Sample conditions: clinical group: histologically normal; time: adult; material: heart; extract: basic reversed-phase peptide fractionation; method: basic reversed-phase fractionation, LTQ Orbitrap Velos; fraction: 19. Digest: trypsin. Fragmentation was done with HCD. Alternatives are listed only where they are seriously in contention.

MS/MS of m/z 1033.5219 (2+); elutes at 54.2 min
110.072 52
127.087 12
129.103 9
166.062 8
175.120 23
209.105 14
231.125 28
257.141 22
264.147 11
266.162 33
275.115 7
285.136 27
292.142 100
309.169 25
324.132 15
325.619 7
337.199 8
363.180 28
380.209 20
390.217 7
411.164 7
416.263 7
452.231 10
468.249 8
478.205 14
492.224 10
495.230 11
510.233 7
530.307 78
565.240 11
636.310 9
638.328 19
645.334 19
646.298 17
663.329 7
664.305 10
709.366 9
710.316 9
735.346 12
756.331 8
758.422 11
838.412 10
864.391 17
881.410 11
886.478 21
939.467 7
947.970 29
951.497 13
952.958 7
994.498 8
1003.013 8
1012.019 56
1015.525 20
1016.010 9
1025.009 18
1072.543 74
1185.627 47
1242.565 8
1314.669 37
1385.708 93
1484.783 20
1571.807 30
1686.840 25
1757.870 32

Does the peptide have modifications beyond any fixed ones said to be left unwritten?
The answer is yes: carbamylation on the N-terminus.

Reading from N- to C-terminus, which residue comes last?
Arginine, written R.

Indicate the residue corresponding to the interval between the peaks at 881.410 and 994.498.
The difference is 113.088, which corresponds to leucine or isoleucine (L/I), residue mass 113.084.

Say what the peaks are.
292.142 -> b2-NH3; 1385.708 -> y12; 530.307 -> y4; 1072.543 -> y9; 110.072 -> imm(H); 1185.627 -> y10; 1314.669 -> y11; 1757.870 -> y16; 1571.807 -> y14; 947.970 -> y17^2; 363.180 -> b3-NH3; 309.169 -> b2; 1686.840 -> y15; 175.120 -> y1; 886.478 -> y7; 1484.783 -> y13; 1015.525 -> y8; 380.209 -> b3; 645.334 -> y5; 1025.009 -> prec-NH3^2; 864.391 -> b8-NH3; 646.298 -> b12-NH3^2; 324.132 -> int HAD; 478.205 -> b4-NH3; 209.105 -> int HA; 735.346 -> b7-NH3; 495.230 -> b4; 881.410 -> b8; 565.240 -> b5-NH3; 758.422 -> y6; 664.305 -> b6-NH3; 994.498 -> b9; 416.263 -> y3; 663.329 -> b6-H2O; 411.164 -> int HADS

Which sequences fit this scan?
1) [+43.0058]-KHADSVAELGEQIDNLQR (99%)

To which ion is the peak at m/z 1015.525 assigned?
That's y8 at m/z 1015.525, in other words the last 8 residues (EQIDNLQR), charge 1+.

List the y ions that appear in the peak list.
y1, y3, y4, y5, y6, y7, y8, y9, y10, y11, y12, y13, y14, y15, y16 and y17.